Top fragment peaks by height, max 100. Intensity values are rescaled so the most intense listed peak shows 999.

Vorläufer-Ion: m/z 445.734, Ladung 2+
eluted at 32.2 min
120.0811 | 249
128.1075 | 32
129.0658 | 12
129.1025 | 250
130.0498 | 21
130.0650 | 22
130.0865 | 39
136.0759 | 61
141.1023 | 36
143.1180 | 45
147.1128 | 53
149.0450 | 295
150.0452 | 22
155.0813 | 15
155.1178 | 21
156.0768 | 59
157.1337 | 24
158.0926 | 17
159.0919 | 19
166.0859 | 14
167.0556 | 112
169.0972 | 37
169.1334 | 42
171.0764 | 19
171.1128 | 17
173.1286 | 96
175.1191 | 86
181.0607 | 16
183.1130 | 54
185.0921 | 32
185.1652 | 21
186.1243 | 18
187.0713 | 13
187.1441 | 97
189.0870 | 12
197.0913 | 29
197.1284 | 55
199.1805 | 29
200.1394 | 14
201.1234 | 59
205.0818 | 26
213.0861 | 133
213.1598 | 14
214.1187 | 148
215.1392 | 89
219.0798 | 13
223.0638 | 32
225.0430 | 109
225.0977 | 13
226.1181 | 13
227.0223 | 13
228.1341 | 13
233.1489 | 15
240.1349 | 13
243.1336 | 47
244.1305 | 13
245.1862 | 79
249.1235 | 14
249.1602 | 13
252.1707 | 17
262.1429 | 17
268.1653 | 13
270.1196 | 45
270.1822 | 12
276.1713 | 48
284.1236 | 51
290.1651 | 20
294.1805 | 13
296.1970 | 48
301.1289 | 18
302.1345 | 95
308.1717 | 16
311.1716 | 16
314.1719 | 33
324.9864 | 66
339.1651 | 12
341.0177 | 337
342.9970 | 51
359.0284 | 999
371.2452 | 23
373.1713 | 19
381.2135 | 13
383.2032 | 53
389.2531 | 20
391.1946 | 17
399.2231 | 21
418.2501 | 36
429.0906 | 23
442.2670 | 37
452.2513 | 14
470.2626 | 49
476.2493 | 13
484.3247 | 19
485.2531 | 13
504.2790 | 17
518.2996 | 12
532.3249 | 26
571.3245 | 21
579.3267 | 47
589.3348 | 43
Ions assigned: y2 (205.0818) | y3 (302.1345) | y4 (373.1713) | b2 (276.1713) | b3 (389.2531) | b4 (518.2996) | b5 (589.3348) | y2-H2O (187.0713) | y3-H2O (284.1236) | b3-H2O (371.2452) | b5-H2O (571.3245) | imm(F) (120.0811)
Plausible peptides:
* FKLEAPDA | likely
Measured neutral mass: 889.453 Da

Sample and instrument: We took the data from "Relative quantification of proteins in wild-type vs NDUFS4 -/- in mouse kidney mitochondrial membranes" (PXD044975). The material is from Mus musculus. The study examines how loss of complex I subunit NDUFS4, in a mouse model of Leigh syndrome, affects complex I structure, assembly and function. This dataset gives label-free relative quantification of proteins in kidney mitochondrial membranes from wild-type and ndufs4 knockout littermates, with repeated injections of one sample per genotype. Sample conditions: material: kidney mitochondrial membranes; genotype: wild type; health: healthy; time: age 4-5 weeks. Digested with trypsin. Data were collected with HCD fragmentation on Q Exactive HF.